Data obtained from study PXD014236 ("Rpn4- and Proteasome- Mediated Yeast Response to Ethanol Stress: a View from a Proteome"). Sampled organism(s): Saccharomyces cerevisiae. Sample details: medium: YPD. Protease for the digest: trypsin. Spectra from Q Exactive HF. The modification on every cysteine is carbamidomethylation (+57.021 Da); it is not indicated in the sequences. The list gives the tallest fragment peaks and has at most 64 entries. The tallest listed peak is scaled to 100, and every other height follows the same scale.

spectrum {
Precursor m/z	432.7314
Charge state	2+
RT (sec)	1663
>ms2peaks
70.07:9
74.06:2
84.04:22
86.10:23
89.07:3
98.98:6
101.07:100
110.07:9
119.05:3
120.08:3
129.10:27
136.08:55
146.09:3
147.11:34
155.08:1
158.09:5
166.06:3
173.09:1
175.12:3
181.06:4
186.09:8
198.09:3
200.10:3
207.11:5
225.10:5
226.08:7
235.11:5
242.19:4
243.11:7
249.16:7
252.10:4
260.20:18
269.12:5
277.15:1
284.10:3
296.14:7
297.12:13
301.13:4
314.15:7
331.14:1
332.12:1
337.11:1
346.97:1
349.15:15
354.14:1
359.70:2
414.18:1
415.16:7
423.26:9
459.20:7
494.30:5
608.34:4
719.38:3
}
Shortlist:
  GAQNAYLK - 99%
Modifications: none | Chemical formula: C38H61N11O12 | Calculated mass: 863.4501 Da | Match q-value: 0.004 | Protein match: Triosephosphate isomerase (TPI1, P00942) | Protein positions: 62-69 | Taxon: Saccharomyces cerevisiae | Measured neutral mass: 863.448 Da | Termini: one end was not made by the enzyme
Peak labels:
imm(Q-NH3) 84.04
imm(L/I) 86.10
a2+ 101.07
y1-H2O+ 129.10
imm(Y) 136.08
y1+ 147.11
NA-CO internal 158.09
NA internal 186.09
AQ internal 200.10
AY-CO internal 207.11
AY internal 235.11
y2-H2O+ 242.19
QN internal 243.11
YL-CO internal 249.16
y2+ 260.20
YL internal 277.15
AQN internal 314.15
NAY internal 349.15
b4-NH3+ 354.14
y3+ 423.26
y4+ 494.30
y5+ 608.34
y6-NH3+ 719.38